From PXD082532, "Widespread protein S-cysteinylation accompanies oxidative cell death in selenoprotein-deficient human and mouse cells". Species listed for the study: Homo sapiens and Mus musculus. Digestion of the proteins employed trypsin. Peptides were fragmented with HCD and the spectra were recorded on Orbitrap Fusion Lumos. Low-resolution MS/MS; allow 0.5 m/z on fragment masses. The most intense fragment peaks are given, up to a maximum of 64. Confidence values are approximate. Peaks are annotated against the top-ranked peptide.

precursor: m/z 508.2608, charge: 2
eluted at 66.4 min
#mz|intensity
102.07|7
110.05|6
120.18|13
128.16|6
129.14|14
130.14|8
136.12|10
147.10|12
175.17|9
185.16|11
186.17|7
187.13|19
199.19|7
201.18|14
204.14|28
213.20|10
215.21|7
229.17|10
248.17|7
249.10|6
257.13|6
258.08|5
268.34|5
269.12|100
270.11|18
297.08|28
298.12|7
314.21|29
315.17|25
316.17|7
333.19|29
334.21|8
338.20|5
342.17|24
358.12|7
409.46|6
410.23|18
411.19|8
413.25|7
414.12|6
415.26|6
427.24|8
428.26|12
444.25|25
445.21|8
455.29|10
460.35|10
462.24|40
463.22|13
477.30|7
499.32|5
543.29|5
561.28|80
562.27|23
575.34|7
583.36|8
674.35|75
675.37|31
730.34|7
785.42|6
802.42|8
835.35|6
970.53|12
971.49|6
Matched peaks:
147.10	y1 +K
204.14	y2 +G
333.19	y3 +E
462.24	y4 +E
561.28	y5 +V
674.35	y6 +I
342.17	b2 +C[Nethylmaleimide]I
455.29	b3 +I
129.14	y1-18
187.13	y2-17
444.25	y4-18
543.29	y5-18
201.18	a1
314.21	a2
427.24	a3
499.32	prec-18(2+)
463.22	y4 M+1
562.27	y5 M+1
675.37	y6 M+1
Shortlist: {"C[Nethylmaleimide]IIVEEGK": "very strong"}
Monoisotopic mass: 1014.5056 Da
Matched intensity: 50%
Organism: Homo sapiens
Stretches of unproven order: C1-I2